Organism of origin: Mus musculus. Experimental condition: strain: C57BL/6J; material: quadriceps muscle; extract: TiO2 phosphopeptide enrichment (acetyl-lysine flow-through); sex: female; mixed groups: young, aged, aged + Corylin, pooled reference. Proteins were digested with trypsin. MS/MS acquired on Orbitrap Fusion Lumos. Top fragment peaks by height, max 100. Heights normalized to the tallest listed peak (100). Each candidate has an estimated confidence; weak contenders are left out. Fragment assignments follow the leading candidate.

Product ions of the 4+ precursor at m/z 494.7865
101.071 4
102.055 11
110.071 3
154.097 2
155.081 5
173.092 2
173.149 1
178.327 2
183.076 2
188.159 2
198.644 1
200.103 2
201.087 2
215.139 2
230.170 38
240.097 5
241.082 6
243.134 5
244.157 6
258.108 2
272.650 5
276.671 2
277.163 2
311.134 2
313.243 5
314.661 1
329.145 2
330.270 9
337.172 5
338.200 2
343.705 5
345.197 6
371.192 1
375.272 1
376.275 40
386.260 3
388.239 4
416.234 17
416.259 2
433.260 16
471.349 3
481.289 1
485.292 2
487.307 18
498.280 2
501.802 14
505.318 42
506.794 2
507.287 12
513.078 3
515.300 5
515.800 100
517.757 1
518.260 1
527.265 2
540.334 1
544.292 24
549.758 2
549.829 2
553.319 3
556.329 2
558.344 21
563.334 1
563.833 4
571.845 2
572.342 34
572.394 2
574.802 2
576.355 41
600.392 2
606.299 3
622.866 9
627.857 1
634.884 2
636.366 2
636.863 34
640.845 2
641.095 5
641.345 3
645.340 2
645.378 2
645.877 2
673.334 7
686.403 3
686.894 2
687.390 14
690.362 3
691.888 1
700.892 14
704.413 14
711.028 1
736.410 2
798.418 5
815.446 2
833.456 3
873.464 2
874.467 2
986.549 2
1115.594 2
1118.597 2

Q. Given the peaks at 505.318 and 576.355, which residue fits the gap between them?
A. A gap of 71.037 fits alanine (A), residue mass 71.037.

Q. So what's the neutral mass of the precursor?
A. With 1.00728 as the proton mass, (m/z − 1.00728) × 4 = 1975.117 Da.

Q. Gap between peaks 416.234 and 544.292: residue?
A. Subtraction gives 128.058, which matches the residue mass of glutamine (Q) (128.059).

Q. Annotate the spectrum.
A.
376.275,y1
505.318,y2
576.355,y3
704.413,y4
833.456,y5
345.197,b1
416.234,b2
544.292,b3
673.334,b4
515.800,b5²⁺
572.342,b6²⁺
636.863,b7²⁺
700.892,b8²⁺
736.410,b9²⁺
487.307,y2-H2O
244.157,y2-H2O²⁺
558.344,y3-H2O
686.403,y4-H2O
687.390,y4-NH3
343.705,y4-H2O²⁺
815.446,y5-H2O
527.265,b3-NH3
506.794,b5-H2O²⁺
507.287,b5-NH3²⁺
563.334,b6-H2O²⁺
563.833,b6-NH3²⁺
627.857,b7-H2O²⁺
691.888,b8-H2O²⁺
388.239,a2
645.340,a4
173.092,AE-CO internal
183.076,AE-H2O internal
200.103,AQ internal
201.087,AE internal
215.139,LE-CO internal
240.097,QE-H2O internal
243.134,LE internal
258.108,QE internal
311.134,AQE-H2O internal
329.145,AQE internal
371.192,LEQ internal
471.349,K(+229.16)L internal
600.392,EK(+229.16)L internal
101.071,imm Q
102.055,imm E
230.170,tag ion

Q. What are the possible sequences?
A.
  (+229.16)-DAQEK(+229.16)LEQAEK(+229.16) | 0.99

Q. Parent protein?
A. Tropomyosin beta chain (Tpm2, P58774), residues 66 to 76.

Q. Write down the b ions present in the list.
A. b1, b2, b3, b4, b5, b6, b7, b8 and b9.